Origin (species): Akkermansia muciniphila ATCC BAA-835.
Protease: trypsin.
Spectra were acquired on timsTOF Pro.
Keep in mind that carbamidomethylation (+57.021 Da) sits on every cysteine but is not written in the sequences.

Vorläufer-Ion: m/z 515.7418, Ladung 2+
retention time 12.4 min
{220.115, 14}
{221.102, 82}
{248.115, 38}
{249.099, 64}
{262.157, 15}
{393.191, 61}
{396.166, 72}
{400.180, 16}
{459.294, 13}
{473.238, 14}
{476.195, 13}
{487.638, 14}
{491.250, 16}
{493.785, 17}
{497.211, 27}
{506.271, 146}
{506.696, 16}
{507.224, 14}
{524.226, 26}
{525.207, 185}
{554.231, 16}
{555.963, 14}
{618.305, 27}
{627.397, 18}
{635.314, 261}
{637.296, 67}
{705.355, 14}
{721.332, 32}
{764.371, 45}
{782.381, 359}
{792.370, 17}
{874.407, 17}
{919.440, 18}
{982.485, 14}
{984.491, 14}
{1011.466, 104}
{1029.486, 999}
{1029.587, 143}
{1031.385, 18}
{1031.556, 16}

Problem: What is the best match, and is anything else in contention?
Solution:
- [Gln->pyro-Glu]-QHFELMSR, probability 99%

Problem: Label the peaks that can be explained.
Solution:
393.191 → y3
506.271 → y4
635.314 → y5
782.381 → y6
919.440 → y7
249.099 → b2
396.166 → b3
525.207 → b4
764.371 → y6-H2O
221.102 → a2
497.211 → a4
507.224 → parent-NH3^2

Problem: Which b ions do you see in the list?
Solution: b2, b3 and b4.